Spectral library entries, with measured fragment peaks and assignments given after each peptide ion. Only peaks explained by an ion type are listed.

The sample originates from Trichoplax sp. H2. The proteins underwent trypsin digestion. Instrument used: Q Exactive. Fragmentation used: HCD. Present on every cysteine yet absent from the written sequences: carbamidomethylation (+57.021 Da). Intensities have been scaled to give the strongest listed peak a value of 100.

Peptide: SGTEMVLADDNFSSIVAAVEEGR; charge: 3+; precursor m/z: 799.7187
171.1118   8% = internal VA; 173.1276   9% = internal SI-28;
175.1177   17% = y1; 185.1281   20% = internal LA;
201.1225   9% = internal SI; 232.1390   22% = y2;
242.1491   8% = internal VAA; 357.1382   18% = b4-18;
361.1816   30% = y3; 488.1808   19% = b5-18;
490.2227   27% = y4; 587.2457   23% = b6-18;
589.2906   47% = y5; 605.2607   24% = b6;
660.3282   83% = y6; 718.3464   10% = b7;
731.3667   100% = y7; 830.4346   85% = y8;
943.5055   12% = y9; 1030.5497   11% = y10;
1117.5793   18% = y11
Match confidence: 0.90

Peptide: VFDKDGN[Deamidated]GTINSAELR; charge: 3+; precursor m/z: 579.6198
120.0807   58% = imm. F; 175.1186   27% = y1;
219.1484   42% = a2; 244.1286   9% = internal DK;
247.1427   16% = b2; 288.2022   43% = y2;
417.2428   14% = y3; 488.2807   22% = y4;
575.3124   43% = y5; 671.3510   5% = y6-18;
672.3286   20% = y6-17; 689.3571   100% = y6;
745.8557   9% = y14^2+; 785.4149   5% = y7-17;
802.4335   13% = y7; 834.3508   5% = b8;
917.4009   18% = b9-18; 935.4173   17% = b9;
960.5037   10% = y9
Match confidence: 0.90